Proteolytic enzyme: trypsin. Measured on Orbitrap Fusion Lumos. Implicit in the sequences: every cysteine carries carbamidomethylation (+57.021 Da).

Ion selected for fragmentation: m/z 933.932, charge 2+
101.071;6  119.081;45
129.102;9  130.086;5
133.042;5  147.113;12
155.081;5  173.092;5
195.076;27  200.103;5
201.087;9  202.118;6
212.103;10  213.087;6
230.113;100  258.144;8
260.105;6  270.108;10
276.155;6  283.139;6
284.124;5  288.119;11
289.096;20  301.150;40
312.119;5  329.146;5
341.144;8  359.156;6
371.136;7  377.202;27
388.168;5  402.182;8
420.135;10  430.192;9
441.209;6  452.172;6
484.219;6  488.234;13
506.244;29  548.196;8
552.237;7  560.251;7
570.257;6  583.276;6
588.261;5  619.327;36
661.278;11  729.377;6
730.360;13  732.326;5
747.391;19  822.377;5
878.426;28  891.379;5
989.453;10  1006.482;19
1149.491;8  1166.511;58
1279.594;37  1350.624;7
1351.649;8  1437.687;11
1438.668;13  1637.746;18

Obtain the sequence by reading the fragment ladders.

The precursor has m/z 933.932 and charge 2+, which gives a neutral mass of 1865.849 Da.

Reading the y ions from the C-terminus, with water plus a proton (19.018) as the start:
y1 147.113: +128.095 = K
y2 276.155: +129.042 = E
y3 377.202: +101.047 = T
y4 506.244: +129.042 = E
y5 619.327: +113.083 = L/I
y6 747.391: +128.064 = Q
y7 878.426: +131.035 = M
y8 1006.482: +128.056 = Q
y9 1166.511: +160.029 = C(+57.02)
y10 1279.594: +113.083 = L/I
y11 1350.624: +71.030 = A
y ion 1637.746: +287.122 = possibly M + R, or T + W
Last y -> MH+ (whole peptide): 229.11 = possibly Q + T

b series, read from the N-terminus, beginning at a proton (1.007):
b2 230.113: +229.106 = possibly Q + T
b3 301.150: +71.037 = A
b4 430.192: +129.042 = E
b6 588.261: +158.069 = possibly A + S, or G + T

Between the cleavages of b 430.192 and y 1350.624, by the precursor mass: 87.05 = S

Putting the steps together: (229.106 Da)AESALCQMQLETEK. This is not a full sequence. I and L are not distinguished.

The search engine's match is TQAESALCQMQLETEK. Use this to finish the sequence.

Gap 229.106 -> TQ (229.106)
Its calculated mass is 1865.850 Da, and the precursor gives 1865.849.

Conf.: 0.99
Assignments: 147.113: y1, 276.155: y2, 377.202: y3, 506.244: y4, 619.327: y5, 747.391: y6, 878.426: y7, 1006.482: y8, 1166.511: y9, 1279.594: y10, 1350.624: y11, 1637.746: y14, 230.113: b2, 301.150: b3, 430.192: b4, 588.261: b6, 129.102: y1-18, 130.086: y1-17, 258.144: y2-18, 488.234: y4-18, 729.377: y6-18, 730.360: y6-17, 1149.491: y9-17, 212.103: b2-18, 213.087: b2-17, 283.139: b3-18, 284.124: b3-17, 570.257: b6-18, 202.118: a2, 173.092: int. AE-28, 200.103: int. QA, 201.087: int. AE, 260.105: int. QM, 270.108: int. AES-18, 288.119: int. AES, 289.096: int. CQ, 329.146: int. QAE, 359.156: int. AESA, 402.182: int. LCQ, 420.135: int. CQM, 548.196: int. CQMQ, 101.071: Imm-Q, 133.042: Imm-C(cam)